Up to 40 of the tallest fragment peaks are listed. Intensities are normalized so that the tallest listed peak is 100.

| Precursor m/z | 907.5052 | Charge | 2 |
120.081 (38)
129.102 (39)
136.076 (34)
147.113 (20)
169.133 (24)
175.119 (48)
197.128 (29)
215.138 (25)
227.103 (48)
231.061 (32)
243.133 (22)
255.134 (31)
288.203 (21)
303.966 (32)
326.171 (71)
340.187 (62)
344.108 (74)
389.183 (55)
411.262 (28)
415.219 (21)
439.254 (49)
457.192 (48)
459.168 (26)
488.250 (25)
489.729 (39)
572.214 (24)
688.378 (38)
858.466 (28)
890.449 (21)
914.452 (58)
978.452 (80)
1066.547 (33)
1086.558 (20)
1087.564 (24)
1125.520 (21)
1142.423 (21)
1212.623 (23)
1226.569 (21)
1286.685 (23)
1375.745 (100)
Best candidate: VPELPLVVEDKVEGYK
Confidence: 0.80
Next best: none of these (0.20)
Annotation:
y1-H2O 129.102
Y immonium 136.076
y1 147.113
a2 169.133
b2 197.128
b3 326.171
internal PEL 340.187
a4 411.262
b4 439.254
y12 2+ 688.378
y9 1066.547
y12 1375.745

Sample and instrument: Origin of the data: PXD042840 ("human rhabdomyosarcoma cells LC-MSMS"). Organism: Homo sapiens. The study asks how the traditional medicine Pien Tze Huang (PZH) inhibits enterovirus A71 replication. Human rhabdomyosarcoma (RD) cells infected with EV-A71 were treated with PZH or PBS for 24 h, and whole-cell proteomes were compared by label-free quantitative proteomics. Conditions of this sample: strain: RD cell line; EV-A71 strain H; material: cells; medium: DMEM with 2% FBS; treatment: EV-A71 infection + Pien Tze Huang; dose: 20 µg/mL Pien Tze Huang; MOI 0.01; time: 24 h. Peptides were generated by digestion with trypsin. Precursors were fragmented using HCD; instrument: Q Exactive HF.